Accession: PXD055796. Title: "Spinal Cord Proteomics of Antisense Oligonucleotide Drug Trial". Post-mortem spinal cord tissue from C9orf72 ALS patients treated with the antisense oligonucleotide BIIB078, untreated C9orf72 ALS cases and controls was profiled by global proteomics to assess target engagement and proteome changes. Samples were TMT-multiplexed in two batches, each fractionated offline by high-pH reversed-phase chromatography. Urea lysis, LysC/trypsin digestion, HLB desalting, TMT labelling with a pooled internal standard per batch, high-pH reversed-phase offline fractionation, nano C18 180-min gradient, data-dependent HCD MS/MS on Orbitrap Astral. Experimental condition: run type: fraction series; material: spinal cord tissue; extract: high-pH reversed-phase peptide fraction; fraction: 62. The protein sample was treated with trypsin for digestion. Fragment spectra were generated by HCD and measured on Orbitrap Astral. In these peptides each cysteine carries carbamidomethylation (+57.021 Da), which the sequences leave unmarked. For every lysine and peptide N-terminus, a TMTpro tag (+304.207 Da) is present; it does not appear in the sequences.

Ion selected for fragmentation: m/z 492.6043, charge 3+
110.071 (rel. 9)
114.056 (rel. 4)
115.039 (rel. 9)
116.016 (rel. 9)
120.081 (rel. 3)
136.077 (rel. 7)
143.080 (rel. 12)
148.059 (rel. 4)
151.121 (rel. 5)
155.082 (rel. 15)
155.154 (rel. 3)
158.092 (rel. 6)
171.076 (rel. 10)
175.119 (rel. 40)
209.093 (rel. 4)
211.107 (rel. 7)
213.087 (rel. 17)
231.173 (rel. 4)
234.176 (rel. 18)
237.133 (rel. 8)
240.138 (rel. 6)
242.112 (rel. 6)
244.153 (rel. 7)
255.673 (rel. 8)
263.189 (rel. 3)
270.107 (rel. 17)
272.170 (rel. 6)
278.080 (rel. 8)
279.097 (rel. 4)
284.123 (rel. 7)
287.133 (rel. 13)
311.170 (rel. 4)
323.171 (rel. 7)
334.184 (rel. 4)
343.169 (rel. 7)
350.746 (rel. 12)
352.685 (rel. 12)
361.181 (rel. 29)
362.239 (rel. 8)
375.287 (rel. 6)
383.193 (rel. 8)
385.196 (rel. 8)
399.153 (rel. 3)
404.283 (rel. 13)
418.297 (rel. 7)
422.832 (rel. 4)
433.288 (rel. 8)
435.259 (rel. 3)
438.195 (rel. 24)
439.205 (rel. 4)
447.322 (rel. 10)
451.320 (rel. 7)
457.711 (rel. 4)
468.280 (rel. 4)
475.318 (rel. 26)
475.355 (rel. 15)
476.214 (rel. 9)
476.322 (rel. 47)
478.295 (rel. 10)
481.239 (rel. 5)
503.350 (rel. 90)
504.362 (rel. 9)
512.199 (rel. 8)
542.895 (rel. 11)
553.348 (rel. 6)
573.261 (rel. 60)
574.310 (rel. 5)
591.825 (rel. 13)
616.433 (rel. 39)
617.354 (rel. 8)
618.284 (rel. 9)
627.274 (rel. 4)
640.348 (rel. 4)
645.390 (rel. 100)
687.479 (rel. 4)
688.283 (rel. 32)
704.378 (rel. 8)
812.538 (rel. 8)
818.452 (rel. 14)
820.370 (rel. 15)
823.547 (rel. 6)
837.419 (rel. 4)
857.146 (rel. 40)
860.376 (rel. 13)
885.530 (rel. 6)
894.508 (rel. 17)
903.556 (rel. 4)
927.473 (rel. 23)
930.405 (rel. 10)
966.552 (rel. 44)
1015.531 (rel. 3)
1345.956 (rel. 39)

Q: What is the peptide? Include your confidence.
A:
- VVLATDPDADR - 0.99

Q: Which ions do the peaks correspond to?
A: 158.092 [y1-NH3+], 175.119 [y1+], 284.123 [int. PDA], 287.133 [y5++], 343.169 [y3-H2O+], 361.181 [y3+], 399.153 [int. DPDA], 404.283 [b1+], 475.355 [a2+], 476.214 [y4+], 503.350 [b2+], 573.261 [y5+], 616.433 [b3+], 687.479 [b4+], 688.283 [y6+], 860.376 [y8+], 885.530 [b6-H2O+], 903.556 [b6+]

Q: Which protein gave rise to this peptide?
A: Glucose 1,6-bisphosphate synthase (PGM2L1, Q6PCE3), residues 327 to 337.

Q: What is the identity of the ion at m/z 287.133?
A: m/z 287.133 is assigned as y5++, that is, the last 5 residues (PDADR), charge 2+.